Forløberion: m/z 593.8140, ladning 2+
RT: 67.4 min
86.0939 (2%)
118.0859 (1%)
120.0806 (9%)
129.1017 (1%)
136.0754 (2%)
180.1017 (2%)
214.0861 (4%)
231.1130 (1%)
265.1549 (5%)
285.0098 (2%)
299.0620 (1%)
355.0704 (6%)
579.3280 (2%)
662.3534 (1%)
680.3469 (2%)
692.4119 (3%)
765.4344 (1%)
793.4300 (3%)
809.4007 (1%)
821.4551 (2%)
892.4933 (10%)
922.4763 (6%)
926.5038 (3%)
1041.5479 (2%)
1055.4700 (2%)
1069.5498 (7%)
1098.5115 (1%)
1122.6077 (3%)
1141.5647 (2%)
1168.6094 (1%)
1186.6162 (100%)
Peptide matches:
1) LM[+15.9949]KQYIEFV [confident]
Modifications: oxidation on M2 | Molecular formula: C56H87N11O15S | Theoretical neutral mass: 1185.6104 Da | Backbone bonds with an ion: 5 of 8 | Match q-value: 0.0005 | Precursor neutral mass: 1185.613 Da | Order not fixed by the main ion series: L1-M2, K3-Y5
Marked peaks: 1186.6162 = parent | 120.0806 = Imm-F | 1069.5498 = b8 | 922.4763 = b7 | 265.1549 = y2 | 926.5038 = y7 | 793.4300 = b6 | 1041.5479 = a8 | 136.0754 = Imm-Y | 680.3469 = b5 | 765.4344 = a6 | 118.0859 = y1
Likely co-fragmented peptide: FM[+15.9949]AEIRQYI/2 at m/z 593.80, with 579.3280 = y4 | 692.4119 = y5 | 821.4551 = y6 | 892.4933 = y7

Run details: The sample under study is from Homo sapiens. Experimental condition: run type: fraction series; strain: SK-N-MC expressing HLA-A*02:01; material: cells; health: Ewing sarcoma; treatment: untreated; extract: HLA class I peptides (bb7.2 immunoprecipitation); fraction: 8. Enzyme field: none; sample not digested. The instrument was Orbitrap Fusion.